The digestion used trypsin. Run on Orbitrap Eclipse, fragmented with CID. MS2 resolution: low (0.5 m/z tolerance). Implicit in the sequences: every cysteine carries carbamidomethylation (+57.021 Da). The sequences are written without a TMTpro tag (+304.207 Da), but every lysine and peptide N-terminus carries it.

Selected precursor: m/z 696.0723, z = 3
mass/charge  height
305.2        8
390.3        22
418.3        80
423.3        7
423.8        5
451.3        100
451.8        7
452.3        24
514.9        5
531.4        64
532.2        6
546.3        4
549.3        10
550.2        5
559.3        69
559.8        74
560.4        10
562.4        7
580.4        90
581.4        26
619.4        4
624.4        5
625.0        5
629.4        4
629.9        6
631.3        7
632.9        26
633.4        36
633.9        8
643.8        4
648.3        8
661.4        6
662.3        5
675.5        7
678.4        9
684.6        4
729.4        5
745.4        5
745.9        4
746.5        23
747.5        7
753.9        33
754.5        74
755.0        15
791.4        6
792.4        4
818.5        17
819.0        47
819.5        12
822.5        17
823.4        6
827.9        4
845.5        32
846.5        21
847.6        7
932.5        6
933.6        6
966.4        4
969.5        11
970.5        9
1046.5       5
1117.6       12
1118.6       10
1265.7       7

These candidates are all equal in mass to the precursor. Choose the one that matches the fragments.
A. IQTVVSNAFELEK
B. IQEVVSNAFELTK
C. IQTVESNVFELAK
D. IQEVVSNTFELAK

Final answer: A, IQTVVSNAFELEK. Matched b and y ions per candidate: 11 for A, 4 for B, 5 for C and 4 for D.

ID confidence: 0.99
Peaks accounted for: a1 at 390.3 | b1 at 418.3 | y1 at 451.3 | b7-H2O(2+) at 514.9 | b2 at 546.3 | b8(2+) at 559.3 | y2-H2O at 562.4 | y2 at 580.4 | y2 iso1 at 581.4 | a3 at 619.4 | b3-H2O at 629.4 | b9(2+) at 632.9 | y3-H2O at 675.5 | b4-NH3 at 729.4 | b4 at 746.5 | b4 iso1 at 747.5 | b11(2+) at 753.9 | b12(2+) at 818.5 | y4 at 822.5 | y4 iso1 at 823.4 | b5 at 845.5 | b5 iso1 at 846.5 | b6 at 932.5 | y5 at 969.5 | y5 iso1 at 970.5 | b7 at 1046.5 | b8 at 1117.6 | b8 iso1 at 1118.6